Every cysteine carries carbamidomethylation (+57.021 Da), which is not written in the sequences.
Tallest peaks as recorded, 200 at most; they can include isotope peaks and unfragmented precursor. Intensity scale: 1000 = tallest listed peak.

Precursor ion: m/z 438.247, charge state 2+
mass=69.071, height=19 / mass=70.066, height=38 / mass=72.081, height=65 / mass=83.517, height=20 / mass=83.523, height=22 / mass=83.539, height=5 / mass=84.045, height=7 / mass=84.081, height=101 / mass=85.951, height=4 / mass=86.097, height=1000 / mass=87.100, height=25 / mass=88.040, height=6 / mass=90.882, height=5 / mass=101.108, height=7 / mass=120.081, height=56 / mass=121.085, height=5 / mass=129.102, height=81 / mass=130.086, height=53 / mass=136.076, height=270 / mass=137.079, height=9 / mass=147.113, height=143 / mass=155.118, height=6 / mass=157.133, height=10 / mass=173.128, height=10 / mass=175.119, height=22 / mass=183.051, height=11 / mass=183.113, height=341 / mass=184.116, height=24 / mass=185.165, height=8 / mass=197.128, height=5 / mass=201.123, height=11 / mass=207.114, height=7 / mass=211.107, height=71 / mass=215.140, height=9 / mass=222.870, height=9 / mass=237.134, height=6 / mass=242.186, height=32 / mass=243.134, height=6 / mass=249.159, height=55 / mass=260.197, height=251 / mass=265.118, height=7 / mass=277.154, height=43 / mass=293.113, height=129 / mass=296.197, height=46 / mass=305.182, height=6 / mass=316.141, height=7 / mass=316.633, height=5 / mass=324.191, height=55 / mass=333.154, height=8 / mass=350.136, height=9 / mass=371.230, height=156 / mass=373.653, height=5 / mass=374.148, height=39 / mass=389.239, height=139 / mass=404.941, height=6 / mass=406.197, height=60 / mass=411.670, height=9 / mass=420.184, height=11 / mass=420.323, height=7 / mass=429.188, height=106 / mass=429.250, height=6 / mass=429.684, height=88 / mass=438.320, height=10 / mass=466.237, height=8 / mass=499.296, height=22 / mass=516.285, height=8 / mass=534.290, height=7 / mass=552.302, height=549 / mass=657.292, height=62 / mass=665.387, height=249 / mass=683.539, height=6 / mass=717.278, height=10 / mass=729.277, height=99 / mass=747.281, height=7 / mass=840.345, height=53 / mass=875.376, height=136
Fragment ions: y1 +K at 147.113, y2 +L at 260.197, y3 +E at 389.239, y4 +Y at 552.302, y5 +I at 665.387, b2 +(pyro)-QV at 211.107, b3 +I at 324.191, y1-H2O at 129.102, y1-NH3 at 130.086, y2-H2O at 242.186, y3-H2O at 371.230, y4-H2O at 534.290, a1 at 84.045, a2 at 183.113, a3 at 296.197, internal EL-CO at 215.140, internal EL at 243.134, internal IY-CO at 249.159, internal YE-CO at 265.118, internal IY at 277.154, internal YE at 293.113, internal IYE at 406.197, imm V at 72.081, imm K-NH3 at 84.081, imm L/I at 86.097, imm K at 101.108, imm Y at 136.076, imm L/I+i at 87.100, imm Y+i at 137.079, a2+i at 184.116
Possible sequences:
- (pyro)-QVIYELK (very high, 99%)
Modified residues: cyclisation to pyroglutamate on the N-terminus; Calculated mass: 874.4800 Da; Explained intensity: 80%; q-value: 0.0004; Order not shown by the fragments: Q1-V2

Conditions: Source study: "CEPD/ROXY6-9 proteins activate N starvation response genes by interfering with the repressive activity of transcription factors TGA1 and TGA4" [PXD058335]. The biological source of the sample is Arabidopsis thaliana. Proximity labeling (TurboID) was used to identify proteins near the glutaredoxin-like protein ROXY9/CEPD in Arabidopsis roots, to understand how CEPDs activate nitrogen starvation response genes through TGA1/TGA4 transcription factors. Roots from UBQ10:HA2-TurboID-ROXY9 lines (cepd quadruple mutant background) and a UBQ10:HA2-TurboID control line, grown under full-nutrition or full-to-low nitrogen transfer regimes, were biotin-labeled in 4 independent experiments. Sample details: strain: Col-0; material: root; treatment: biotin 150 µM, 1 h; extract: streptavidin pull-down of biotinylated proteins. Peptides were produced with trypsin as the protease. Spectra from Q Exactive HF. The software merged each recognised isotope cluster into one peak at charge 1.